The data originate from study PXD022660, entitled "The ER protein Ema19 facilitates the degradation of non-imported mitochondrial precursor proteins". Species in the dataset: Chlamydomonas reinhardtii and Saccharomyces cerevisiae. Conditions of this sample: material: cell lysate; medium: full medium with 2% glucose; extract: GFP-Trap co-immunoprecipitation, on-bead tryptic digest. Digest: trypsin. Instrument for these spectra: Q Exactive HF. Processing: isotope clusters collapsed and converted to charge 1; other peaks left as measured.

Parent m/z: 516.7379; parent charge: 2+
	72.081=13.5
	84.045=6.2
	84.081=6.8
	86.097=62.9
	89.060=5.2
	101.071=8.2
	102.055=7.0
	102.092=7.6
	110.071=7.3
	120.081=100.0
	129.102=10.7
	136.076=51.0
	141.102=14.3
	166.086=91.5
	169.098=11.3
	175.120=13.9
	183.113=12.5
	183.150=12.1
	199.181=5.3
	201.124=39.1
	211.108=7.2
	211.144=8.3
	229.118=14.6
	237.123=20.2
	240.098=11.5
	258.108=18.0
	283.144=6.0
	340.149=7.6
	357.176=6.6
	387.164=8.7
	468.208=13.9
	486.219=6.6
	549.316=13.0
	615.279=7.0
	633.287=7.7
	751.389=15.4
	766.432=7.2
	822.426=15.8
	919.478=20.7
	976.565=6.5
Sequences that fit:
- EVEQFYAF, 0.99
Elemental formula: C50H65N9O15
Theoretical neutral mass: 1031.4600 Da
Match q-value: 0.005
Source protein: Zuotin (ZUO1, P32527)
Protein positions: 216-223
Measured neutral mass: 1031.461 Da
Peptide ends: one end was not made by the enzyme
Residues whose order the peaks leave open: E1-V2, E3-Q4
Peak identities: 120.081 F immonium | 166.086 y(1) | 136.076 Y immonium | 201.124 a(2) | 237.123 y(2) | 258.108 internal EQ | 229.118 b(2) | 468.208 b(4)-H2O | 72.081 V immonium | 240.098 internal EQ-H2O | 101.071 Q immonium | 633.287 b(5) | 340.149 b(3)-H2O | 211.108 b(2)-H2O | 102.055 a(1) | 615.279 b(5)-H2O | 357.176 internal VEQ | 486.219 b(4) | 84.045 E-H2O immonium